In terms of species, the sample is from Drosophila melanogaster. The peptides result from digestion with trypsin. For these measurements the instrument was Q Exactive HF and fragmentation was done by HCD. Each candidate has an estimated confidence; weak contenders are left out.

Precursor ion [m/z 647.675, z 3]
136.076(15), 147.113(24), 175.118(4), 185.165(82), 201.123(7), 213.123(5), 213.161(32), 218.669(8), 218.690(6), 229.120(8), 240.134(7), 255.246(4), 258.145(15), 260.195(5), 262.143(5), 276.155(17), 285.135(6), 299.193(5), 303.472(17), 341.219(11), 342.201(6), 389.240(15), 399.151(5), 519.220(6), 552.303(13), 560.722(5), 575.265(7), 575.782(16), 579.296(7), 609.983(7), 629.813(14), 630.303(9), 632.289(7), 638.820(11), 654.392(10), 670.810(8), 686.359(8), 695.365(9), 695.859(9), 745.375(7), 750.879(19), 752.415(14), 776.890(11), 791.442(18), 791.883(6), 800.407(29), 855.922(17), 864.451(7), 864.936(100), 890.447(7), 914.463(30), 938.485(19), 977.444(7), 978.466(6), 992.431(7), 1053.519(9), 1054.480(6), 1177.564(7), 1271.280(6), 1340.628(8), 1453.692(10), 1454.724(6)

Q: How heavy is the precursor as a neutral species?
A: It is 1940.003 Da, since (m/z − 1.00728) × 3 gives that value.

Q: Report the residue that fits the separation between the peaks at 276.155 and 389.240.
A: For a gap of 113.085, the match is leucine or isoleucine (L/I), with residue mass 113.084.

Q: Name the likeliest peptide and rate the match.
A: IVEVGRHPDADSLYLEK (prob. 0.99)

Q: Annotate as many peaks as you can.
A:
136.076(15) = imm Y, 147.113(24) = y1, 175.118(4) = none, 185.165(82) = a2, 201.123(7) = int. SL, 213.123(5) = none, 213.161(32) = b2, 218.669(8) = none, 218.690(6) = none, 229.120(8) = int. VE, 240.134(7) = none, 255.246(4) = none, 258.145(15) = y2-H2O, 260.195(5) = none, 262.143(5) = none, 276.155(17) = y2, 285.135(6) = none, 299.193(5) = none, 303.472(17) = none, 341.219(11) = none, 342.201(6) = b3, 389.240(15) = y3, 399.151(5) = int. PDAD, 519.220(6) = none, 552.303(13) = y4, 560.722(5) = none, 575.265(7) = none, 575.782(16) = y10++, 579.296(7) = none, 609.983(7) = y16+++, 629.813(14) = b12-H2O++, 630.303(9) = b12-NH3++, 632.289(7) = none, 638.820(11) = b12++, 654.392(10) = b6, 670.810(8) = none, 686.359(8) = b13-H2O++, 695.365(9) = b13++, 695.859(9) = none, 745.375(7) = none, 750.879(19) = y13++, 752.415(14) = y6, 776.890(11) = b14++, 791.442(18) = b7, 791.883(6) = y14-NH3++, 800.407(29) = y14++, 855.922(17) = y15-H2O++, 864.451(7) = none, 864.936(100) = y15++, 890.447(7) = none, 914.463(30) = y16++, 938.485(19) = y8, 977.444(7) = none, 978.466(6) = none, 992.431(7) = none, 1053.519(9) = y9, 1054.480(6) = none, 1177.564(7) = none, 1271.280(6) = none, 1340.628(8) = none, 1453.692(10) = none, 1454.724(6) = none